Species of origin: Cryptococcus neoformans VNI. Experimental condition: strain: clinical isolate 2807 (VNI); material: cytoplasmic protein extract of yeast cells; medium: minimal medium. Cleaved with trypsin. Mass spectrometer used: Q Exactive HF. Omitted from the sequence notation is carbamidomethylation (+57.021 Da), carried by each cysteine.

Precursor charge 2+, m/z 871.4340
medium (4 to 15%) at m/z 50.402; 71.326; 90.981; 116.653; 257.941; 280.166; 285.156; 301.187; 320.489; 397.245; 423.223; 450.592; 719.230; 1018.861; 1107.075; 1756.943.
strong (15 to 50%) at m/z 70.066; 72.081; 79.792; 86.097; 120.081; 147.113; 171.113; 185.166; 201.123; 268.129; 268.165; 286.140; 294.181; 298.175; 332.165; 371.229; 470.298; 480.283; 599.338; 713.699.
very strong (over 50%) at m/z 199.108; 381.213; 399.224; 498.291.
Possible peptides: {"TPSIVTEYVNNTEFK": "99%"}
Modified residues: none
Chemical formula: C78H120N18O27
Theoretical neutral mass: 1740.8570 Da
Mass error: -2.1 ppm
Share of listed intensity explained: 76%
Bond coverage: 8 of 14
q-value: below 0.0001
From protein: Casein kinase II subunit alpha (CNAG_05694, J9VNH4)
Peak labels: b4 = 399.224; b4-H2O = 381.213; b2 = 199.108; b5 = 498.291; b3 = 286.140; a4 = 371.229; imm. L/I = 86.097; a2 = 171.113; imm. P = 70.066; y1 = 147.113; y2 = 294.181; a5 = 470.298; int(SI) = 201.123; imm. V = 72.081; b3-H2O = 268.129; b5-H2O = 480.283; int(PSI) = 298.175; imm. F = 120.081; b6 = 599.338; int(PSIV) = 397.245; y3 = 423.223; int(PSI-H2O) = 280.166